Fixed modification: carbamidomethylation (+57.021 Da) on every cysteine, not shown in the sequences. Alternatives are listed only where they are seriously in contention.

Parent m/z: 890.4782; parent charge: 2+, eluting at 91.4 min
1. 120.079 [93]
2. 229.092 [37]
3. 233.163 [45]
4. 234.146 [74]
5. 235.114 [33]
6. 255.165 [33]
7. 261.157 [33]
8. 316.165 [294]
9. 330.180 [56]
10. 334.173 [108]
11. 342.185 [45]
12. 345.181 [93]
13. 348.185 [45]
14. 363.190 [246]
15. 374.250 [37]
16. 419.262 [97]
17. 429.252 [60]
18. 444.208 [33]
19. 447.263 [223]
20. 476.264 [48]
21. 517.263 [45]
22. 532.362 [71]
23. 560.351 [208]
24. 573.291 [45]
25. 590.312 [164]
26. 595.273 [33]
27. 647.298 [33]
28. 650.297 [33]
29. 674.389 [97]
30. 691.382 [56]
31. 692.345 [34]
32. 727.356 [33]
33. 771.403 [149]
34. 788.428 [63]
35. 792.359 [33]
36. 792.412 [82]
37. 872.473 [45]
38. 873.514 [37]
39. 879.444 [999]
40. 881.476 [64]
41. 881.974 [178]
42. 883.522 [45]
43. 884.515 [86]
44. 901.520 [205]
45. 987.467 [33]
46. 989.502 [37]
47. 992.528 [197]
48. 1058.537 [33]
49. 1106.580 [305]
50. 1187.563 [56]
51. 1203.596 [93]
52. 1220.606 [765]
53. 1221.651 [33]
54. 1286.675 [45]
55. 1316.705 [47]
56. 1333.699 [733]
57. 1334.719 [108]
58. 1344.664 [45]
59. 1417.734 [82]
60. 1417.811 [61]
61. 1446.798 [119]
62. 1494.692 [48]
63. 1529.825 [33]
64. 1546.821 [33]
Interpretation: VSFIINNISTTNIESK
Chance of being right: 99%
Modified residues: none; Molecular formula: C78H130N20O27; Monoisotopic mass: 1778.9414 Da
Labelled peaks:
120.079	immonium F
229.092	internal NN
234.146	y2
316.165	b3-H2O
334.173	b3
345.181	y3-H2O
363.190	y3
429.252	b4-H2O
444.208	internal NIES
447.263	b4
476.264	y4
560.351	b5
573.291	y5-NH3
590.312	y5
674.389	b6
771.403	b7-NH3
788.428	b7
792.412	y7
879.444	y8
881.476	precursor-H2O^2+
881.974	precursor-NH3^2+
901.520	b8
992.528	y9
1106.580	y10
1203.596	y11-NH3
1220.606	y11
1286.675	b12-H2O
1333.699	y12
1446.798	y13
1546.821	b14

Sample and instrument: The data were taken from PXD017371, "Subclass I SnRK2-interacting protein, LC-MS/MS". Source organism: Arabidopsis thaliana. Experimental condition: material: seedlings, GFP immunoprecipitate; extract: anti-GFP co-immunoprecipitation. Digestion of the proteins employed trypsin. Source instrument: TripleTOF 5600.